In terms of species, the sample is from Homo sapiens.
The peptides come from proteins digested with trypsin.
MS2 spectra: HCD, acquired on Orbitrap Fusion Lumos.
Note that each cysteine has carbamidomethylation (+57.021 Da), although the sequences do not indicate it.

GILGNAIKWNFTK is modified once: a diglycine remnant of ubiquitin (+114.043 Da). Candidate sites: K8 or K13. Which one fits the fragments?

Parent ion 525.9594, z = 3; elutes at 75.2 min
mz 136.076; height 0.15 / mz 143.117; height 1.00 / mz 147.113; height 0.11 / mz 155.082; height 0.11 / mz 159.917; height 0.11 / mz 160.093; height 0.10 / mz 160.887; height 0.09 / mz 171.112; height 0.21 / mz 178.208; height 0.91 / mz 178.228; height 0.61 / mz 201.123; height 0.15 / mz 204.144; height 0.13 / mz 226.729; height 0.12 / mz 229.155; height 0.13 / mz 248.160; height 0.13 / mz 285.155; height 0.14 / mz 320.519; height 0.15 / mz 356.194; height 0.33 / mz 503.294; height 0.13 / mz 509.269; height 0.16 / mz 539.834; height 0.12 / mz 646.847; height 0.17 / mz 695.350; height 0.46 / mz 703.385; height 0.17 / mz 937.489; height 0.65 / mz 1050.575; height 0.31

Agreement with y1 at 147.113, y2 at 248.160 and y5 at 695.350 is found for K8 but not for K13. The site is K8, and the peptide is written GILGNAIK[GG]WNFTK.

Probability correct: 99%
What each peak is: y1 = 147.113, y2 = 248.160, y4 = 509.269, y5 = 695.350, y6 = 937.489, y7 = 1050.575, y10^2 = 646.847, y11^2 = 703.385, b2 = 171.112, a2 = 143.117, int(LGN) = 285.155, int(LGNA) = 356.194